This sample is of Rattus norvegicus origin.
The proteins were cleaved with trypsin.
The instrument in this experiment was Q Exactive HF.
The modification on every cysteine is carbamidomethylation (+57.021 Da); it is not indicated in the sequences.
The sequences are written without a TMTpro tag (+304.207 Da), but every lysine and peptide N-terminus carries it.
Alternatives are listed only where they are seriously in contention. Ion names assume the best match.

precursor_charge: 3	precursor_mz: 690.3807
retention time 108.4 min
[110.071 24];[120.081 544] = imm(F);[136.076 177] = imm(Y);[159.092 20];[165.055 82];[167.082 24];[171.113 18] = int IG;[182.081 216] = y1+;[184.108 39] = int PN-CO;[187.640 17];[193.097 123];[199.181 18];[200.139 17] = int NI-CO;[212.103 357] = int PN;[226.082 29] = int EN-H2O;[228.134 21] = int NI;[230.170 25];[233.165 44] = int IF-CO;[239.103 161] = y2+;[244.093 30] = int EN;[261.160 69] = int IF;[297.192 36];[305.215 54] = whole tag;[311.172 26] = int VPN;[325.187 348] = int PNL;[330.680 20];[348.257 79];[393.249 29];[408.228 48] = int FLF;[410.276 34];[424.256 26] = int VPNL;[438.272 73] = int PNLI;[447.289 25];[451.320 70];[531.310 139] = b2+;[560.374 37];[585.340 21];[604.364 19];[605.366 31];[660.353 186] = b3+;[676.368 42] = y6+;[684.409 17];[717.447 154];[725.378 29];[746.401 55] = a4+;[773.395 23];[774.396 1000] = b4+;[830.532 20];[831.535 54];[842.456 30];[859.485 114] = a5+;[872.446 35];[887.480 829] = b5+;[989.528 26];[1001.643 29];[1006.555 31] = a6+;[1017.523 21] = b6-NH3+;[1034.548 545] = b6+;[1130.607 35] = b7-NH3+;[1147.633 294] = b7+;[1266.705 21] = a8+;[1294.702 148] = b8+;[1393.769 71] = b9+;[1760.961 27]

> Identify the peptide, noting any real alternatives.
{"PEENIFLFVPNLIGY": 0.99}

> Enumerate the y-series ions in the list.
y1, y2 and y6.

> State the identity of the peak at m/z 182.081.
m/z 182.081, ion y1+, the last residue (Y), charge 1+.